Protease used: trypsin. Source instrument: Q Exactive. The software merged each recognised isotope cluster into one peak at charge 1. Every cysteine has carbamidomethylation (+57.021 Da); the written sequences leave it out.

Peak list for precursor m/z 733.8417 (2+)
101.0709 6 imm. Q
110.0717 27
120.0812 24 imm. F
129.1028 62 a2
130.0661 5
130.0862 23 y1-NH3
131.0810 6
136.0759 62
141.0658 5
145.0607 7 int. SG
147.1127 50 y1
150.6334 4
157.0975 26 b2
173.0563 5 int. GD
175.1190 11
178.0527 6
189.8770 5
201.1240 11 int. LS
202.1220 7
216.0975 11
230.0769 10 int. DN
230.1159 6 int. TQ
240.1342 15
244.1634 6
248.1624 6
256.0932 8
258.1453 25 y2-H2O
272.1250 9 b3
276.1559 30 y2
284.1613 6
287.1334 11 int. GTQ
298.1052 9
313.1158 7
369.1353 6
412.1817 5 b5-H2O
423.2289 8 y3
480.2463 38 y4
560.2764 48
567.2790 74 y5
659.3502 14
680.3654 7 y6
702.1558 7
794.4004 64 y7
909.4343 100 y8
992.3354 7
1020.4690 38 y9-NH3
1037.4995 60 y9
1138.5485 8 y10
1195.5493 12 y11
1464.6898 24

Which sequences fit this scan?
{"VGDGTQDNLSGFEK": "99%"}

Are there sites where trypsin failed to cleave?
It has none.

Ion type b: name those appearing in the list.
b2 and b3.

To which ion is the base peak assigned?
The ion observed at m/z 909.4343 is y8. It represents the last 8 residues (DNLSGFEK), charge 1+.

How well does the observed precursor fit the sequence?
The error is +0.2 ppm relative to the theoretical m/z of 733.8415.